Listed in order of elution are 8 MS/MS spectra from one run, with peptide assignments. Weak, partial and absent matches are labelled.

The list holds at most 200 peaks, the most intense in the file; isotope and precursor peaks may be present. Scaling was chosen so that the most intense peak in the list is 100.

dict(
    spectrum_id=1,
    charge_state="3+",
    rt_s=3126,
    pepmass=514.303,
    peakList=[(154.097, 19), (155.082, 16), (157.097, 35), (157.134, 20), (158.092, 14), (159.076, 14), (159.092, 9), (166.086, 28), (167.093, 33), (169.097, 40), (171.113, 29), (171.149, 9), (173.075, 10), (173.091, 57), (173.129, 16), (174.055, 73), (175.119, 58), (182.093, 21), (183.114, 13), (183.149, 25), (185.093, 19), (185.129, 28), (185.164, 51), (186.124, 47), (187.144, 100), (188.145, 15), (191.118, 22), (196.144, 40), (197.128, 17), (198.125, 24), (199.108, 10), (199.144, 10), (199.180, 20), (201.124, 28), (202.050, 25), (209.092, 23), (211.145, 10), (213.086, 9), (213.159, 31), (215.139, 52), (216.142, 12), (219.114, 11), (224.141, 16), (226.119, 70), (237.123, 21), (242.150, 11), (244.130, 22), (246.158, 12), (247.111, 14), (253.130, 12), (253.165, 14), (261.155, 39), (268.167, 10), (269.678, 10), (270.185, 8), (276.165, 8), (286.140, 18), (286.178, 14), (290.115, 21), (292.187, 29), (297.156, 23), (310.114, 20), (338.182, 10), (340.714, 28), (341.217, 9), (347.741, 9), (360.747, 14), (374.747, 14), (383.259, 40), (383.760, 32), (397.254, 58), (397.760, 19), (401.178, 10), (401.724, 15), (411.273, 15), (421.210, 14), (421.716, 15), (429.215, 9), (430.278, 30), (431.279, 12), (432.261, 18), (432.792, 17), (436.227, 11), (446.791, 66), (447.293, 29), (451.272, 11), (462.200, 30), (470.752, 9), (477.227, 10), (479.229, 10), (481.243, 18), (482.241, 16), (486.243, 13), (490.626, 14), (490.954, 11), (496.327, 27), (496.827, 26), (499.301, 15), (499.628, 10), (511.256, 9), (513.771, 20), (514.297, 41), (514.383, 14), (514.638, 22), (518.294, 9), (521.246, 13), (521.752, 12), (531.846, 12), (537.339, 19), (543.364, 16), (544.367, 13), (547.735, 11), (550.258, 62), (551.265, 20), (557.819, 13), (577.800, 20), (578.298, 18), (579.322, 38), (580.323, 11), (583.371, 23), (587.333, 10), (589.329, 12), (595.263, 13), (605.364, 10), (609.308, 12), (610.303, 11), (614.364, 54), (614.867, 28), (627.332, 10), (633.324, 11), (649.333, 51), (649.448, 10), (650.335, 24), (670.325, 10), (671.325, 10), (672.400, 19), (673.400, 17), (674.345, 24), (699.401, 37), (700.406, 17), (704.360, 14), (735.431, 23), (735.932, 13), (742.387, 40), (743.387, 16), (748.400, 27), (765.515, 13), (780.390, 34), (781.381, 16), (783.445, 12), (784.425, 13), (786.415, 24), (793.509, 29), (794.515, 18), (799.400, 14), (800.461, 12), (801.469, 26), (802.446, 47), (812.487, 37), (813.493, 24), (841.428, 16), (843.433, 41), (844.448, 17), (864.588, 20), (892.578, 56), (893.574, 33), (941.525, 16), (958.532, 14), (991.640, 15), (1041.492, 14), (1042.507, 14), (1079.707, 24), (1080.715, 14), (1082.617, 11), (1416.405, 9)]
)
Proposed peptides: no reliable match

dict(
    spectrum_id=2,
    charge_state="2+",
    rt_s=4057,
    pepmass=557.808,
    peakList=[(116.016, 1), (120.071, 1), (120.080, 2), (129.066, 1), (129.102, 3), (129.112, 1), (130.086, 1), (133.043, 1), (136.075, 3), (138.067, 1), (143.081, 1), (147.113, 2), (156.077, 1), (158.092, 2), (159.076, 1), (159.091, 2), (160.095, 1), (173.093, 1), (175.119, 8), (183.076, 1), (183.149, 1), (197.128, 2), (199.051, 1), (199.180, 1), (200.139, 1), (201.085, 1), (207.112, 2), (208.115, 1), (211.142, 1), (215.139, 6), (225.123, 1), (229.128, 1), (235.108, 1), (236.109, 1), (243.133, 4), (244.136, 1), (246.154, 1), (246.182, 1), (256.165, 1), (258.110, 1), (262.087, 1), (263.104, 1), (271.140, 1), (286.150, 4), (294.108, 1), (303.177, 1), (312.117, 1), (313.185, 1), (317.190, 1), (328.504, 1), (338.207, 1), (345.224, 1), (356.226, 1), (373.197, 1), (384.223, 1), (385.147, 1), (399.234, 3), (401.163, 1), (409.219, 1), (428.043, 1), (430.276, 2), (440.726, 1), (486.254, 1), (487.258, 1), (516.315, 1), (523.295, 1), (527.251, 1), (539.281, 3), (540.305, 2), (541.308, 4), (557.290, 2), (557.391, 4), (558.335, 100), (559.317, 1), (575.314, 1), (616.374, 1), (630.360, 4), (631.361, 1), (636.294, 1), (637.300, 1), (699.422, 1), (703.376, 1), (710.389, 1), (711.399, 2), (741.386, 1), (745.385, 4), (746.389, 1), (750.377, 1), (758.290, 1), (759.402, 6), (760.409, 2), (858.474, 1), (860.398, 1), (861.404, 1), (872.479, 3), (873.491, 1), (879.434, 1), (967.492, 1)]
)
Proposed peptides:
  ELIEAELAAR	confident, 98%
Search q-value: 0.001
Species: Cupriavidus metallidurans
Labelled peaks: 175.119 is y1; 246.154 is y2; 317.190 is y3; 430.276 is y4; 630.360 is y6; 759.402 is y7; 872.479 is y8; 243.133 is b2; 158.092 is y1-NH3; 229.128 is y2-NH3; 541.308 is y5-H2O; 741.386 is y7-H2O; 225.123 is b2-H2O; 338.207 is b3-H2O; 215.139 is a2; 256.165 is internal LAA; 129.112 is imm(R); 244.136 is b2+i; 631.361 is y6+i; 760.409 is y7+i

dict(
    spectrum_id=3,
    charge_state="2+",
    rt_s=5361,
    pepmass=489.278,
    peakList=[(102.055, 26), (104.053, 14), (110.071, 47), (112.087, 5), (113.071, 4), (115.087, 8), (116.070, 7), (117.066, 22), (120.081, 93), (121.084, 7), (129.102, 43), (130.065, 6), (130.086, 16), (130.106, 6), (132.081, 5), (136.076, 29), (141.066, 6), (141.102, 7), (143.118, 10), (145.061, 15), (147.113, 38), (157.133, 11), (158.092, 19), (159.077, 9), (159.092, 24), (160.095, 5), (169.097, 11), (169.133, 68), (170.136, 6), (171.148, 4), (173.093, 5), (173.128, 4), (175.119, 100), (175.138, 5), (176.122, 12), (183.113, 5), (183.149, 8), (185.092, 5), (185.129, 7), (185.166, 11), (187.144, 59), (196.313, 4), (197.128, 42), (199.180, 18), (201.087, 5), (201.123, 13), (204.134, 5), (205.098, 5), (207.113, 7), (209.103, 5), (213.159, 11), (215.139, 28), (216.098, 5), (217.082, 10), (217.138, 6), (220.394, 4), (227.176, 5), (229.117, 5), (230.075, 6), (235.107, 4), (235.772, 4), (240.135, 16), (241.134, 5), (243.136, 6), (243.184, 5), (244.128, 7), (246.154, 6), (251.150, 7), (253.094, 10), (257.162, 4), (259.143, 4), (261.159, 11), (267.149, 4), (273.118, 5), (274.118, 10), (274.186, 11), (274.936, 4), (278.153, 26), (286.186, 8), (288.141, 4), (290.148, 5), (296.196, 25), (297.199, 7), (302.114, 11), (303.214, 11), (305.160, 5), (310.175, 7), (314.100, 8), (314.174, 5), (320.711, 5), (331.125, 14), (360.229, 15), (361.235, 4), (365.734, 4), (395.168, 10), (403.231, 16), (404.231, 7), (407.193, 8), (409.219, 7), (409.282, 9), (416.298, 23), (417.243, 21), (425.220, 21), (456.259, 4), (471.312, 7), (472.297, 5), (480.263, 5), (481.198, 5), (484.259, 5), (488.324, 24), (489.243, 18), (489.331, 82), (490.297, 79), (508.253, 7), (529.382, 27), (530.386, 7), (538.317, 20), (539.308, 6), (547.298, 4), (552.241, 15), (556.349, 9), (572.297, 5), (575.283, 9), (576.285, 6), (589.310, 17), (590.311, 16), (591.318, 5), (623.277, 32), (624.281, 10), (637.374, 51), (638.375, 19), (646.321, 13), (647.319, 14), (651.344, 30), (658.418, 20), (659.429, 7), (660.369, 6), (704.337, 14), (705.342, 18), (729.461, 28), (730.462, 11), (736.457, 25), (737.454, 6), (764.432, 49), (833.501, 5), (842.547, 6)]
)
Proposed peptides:
  GSPVVLFMK	fairly confident, 85%
  none of these	doubtful, 15%
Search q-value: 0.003
Species: Cupriavidus metallidurans
Labelled peaks: 147.113 is y1; 278.153 is y2; 425.220 is y3; 637.374 is y5; 833.501 is y7; 145.061 is b2; 129.102 is y1-H2O; 130.086 is y1-NH3; 117.066 is a2; 296.196 is internal PVV; 360.229 is internal VLF; 409.282 is internal PVVL; 556.349 is internal PVVLF; 104.053 is imm(M); 120.081 is imm(F); 121.084 is imm(F)+i; 130.106 is y1-H2O+i; 297.199 is internal PVV+i; 361.235 is internal VLF+i; 638.375 is y5+i
Likely co-fragmented peptide: KDYPAAIDWLDR/3 at m/z 488.25, with 175.119 is y1; 244.128 is b2; 290.148 is y2; 403.231 is y3; 407.193 is b3; 575.283 is b5; 589.310 is y4; 646.321 is b6; 704.337 is y5

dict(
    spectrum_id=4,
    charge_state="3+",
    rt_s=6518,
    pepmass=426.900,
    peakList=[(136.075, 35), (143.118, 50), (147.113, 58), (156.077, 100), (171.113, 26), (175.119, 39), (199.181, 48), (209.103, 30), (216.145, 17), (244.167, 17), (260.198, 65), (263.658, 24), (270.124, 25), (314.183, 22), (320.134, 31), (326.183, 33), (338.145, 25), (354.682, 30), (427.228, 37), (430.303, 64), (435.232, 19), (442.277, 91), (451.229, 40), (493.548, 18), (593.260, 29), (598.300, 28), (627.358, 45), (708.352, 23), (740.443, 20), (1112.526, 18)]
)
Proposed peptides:
  HAELFIELGIH	fairly confident, 95%
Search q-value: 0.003
Species: Cupriavidus metallidurans
Labelled peaks: 156.077 is y1; 326.183 is y3; 209.103 is b2; 338.145 is b3; 451.229 is b4; 598.300 is b5; 320.134 is b3-H2O

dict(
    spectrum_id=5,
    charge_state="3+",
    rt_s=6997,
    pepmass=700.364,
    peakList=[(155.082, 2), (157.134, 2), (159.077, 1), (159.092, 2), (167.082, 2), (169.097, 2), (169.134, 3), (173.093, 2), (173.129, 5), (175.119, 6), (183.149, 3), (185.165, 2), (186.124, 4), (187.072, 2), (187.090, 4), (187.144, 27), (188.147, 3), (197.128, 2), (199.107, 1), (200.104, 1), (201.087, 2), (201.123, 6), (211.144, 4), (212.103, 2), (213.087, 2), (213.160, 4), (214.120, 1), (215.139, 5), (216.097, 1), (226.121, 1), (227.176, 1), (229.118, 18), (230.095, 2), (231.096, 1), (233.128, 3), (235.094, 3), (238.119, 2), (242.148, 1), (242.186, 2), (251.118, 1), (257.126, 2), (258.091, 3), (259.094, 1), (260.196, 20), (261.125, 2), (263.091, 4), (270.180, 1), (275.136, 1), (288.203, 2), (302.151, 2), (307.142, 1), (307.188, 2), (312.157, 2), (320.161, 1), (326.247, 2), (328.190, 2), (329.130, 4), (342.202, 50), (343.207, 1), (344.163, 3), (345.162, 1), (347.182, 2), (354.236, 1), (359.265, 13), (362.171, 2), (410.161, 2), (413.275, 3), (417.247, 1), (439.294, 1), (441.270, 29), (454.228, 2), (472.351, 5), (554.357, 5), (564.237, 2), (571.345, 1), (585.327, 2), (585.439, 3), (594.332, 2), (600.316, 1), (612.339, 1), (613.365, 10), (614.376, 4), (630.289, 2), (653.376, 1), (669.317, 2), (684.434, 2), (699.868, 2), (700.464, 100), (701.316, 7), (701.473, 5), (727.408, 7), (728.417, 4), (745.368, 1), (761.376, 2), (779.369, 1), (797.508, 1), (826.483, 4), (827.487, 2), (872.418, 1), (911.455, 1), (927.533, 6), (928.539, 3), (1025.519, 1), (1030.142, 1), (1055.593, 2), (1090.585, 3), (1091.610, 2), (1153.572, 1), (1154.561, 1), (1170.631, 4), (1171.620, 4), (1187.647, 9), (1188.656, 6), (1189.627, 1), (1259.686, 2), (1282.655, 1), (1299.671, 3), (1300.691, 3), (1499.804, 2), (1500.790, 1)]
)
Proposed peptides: none found
A peptide near this m/z would explain some peaks: MMFATPC(cam)APYTVNPVLER/3 at m/z 699.67, with 175.119 is y1; 263.091 is b2; 417.247 is y3; 613.365 is y5; 727.408 is y6; 826.483 is y7; 1090.585 is y9; 1187.647 is y10

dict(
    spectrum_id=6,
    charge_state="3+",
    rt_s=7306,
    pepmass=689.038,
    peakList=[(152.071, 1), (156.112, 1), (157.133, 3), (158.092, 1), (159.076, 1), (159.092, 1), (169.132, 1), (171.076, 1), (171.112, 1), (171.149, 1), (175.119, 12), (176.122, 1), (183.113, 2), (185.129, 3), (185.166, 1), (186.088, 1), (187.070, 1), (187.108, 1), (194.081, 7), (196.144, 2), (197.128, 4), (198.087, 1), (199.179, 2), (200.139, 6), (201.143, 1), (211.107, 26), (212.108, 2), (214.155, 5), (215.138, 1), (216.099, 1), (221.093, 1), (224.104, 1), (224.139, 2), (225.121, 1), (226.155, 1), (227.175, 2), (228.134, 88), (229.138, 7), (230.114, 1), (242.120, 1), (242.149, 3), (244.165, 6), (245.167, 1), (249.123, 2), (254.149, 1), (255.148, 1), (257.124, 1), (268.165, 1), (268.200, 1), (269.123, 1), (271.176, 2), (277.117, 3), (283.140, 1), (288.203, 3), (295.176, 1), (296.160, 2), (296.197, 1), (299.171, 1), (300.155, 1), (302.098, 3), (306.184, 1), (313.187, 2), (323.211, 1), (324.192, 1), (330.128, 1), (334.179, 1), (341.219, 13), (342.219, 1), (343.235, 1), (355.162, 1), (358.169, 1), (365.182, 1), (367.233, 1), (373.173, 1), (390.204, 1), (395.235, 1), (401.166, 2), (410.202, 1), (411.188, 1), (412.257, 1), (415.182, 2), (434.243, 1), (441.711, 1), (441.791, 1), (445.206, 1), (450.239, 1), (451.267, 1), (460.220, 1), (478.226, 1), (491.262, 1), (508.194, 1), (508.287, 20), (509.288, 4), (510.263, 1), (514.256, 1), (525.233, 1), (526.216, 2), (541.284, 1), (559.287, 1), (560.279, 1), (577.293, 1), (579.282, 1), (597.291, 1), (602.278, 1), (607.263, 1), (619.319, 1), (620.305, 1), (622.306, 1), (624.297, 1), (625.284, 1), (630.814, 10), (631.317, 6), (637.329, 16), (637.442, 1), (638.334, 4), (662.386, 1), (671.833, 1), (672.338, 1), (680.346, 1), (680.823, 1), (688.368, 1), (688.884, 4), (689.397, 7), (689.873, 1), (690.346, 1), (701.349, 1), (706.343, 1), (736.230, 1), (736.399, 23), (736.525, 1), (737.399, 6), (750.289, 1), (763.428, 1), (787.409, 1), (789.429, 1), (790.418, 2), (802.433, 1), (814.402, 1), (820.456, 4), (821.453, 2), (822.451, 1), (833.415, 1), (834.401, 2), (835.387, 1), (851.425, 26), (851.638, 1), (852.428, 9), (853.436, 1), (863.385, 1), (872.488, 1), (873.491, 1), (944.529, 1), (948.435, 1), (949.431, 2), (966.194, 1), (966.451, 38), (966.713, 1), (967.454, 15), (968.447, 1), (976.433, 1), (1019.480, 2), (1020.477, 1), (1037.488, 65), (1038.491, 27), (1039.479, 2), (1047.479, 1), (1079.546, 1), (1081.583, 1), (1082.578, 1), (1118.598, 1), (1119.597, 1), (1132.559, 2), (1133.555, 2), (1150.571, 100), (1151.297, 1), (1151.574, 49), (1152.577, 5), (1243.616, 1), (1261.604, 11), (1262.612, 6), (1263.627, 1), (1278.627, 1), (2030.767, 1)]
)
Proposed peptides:
  FELSTQQLGGAIGTTAFVPK	leaning, 70%
  none of these	doubtful, 30%
Labelled peaks: 244.165 is y2; 343.235 is y3; 662.386 is y6; 763.428 is y7; 820.456 is y8; 277.117 is b2; 390.204 is b3; 706.343 is b6; 834.401 is b7; 1132.559 is b11; 226.155 is y2-H2O; 249.123 is a2; 245.167 is y2+i; 821.453 is y8+i; 822.451 is y8+2i; 1133.555 is b11+i

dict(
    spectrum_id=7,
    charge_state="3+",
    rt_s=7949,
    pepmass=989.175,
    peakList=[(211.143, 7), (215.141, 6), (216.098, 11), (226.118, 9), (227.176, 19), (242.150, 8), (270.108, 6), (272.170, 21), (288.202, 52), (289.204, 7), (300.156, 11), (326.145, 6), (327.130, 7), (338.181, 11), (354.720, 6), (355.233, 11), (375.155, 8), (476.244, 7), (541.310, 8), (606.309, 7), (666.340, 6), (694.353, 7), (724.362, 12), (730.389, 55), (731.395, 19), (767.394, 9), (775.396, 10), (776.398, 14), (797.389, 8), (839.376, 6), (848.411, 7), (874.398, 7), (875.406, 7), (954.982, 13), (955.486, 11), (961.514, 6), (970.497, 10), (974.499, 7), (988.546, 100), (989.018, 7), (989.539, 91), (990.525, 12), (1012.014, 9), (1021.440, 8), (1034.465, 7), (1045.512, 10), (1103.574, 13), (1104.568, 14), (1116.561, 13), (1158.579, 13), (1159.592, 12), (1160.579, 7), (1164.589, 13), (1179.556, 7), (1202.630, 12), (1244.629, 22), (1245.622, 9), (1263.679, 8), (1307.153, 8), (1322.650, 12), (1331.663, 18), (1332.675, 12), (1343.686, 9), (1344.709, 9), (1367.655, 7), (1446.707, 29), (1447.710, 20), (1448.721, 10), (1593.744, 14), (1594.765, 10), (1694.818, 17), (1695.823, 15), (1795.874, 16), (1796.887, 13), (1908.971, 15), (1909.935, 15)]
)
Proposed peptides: no peptide assigned

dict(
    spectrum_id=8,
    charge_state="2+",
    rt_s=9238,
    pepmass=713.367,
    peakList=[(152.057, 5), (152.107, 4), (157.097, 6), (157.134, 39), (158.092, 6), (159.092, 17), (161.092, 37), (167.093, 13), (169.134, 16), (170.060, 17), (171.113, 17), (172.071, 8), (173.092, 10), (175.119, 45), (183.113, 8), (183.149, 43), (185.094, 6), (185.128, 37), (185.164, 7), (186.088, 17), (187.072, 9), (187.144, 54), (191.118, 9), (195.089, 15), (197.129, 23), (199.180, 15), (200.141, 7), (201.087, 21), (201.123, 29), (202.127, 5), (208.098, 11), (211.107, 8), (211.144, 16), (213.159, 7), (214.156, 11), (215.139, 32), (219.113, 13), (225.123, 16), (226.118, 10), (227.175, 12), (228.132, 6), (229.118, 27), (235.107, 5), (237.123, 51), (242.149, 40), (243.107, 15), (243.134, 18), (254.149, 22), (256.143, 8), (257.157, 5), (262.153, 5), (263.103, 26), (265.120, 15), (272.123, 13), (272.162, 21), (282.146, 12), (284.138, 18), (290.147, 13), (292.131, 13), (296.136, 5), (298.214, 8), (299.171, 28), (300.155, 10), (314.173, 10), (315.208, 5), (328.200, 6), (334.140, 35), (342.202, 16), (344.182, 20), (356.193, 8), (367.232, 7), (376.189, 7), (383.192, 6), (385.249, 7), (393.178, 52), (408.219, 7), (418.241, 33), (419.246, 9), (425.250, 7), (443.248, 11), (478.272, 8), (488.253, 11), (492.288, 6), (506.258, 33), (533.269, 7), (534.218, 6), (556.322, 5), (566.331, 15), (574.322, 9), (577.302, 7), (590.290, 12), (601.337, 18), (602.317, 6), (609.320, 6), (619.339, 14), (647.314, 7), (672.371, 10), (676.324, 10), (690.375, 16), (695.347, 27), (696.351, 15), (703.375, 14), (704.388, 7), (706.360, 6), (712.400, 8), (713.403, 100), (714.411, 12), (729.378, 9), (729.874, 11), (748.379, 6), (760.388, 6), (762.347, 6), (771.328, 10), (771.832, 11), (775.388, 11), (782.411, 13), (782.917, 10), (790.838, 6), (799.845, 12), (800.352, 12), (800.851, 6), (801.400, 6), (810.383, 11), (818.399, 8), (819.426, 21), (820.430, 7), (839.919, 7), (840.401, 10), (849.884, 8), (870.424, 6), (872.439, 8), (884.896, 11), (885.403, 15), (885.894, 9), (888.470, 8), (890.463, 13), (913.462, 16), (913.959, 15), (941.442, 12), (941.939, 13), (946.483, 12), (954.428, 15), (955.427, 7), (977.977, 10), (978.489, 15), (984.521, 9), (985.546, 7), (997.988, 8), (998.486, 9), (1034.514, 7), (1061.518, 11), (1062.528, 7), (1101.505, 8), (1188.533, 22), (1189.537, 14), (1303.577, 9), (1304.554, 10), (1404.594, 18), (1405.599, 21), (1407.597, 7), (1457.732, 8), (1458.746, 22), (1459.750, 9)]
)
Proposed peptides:
  TYQLLAEAFDLAA	fairly confident, 95%
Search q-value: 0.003
Species: Cupriavidus metallidurans
Labelled peaks: 161.092 is y2; 265.120 is b2; 393.178 is b3; 506.258 is b4; 619.339 is b5; 690.375 is b6; 819.426 is b7; 890.463 is b8; 488.253 is b4-H2O; 601.337 is b5-H2O; 602.317 is b5-NH3; 672.371 is b6-H2O; 801.400 is b7-H2O; 872.439 is b8-H2O; 237.123 is a2; 820.430 is b7+i

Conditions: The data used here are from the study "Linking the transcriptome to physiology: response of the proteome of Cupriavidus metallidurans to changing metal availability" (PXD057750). The sample under study is from Cupriavidus metallidurans CH34. Recorded for this sample: medium: Tris-buffered mineral salt medium with sodium gluconate. Digestion: trypsin. Setup: Orbitrap Exploris 480, HCD.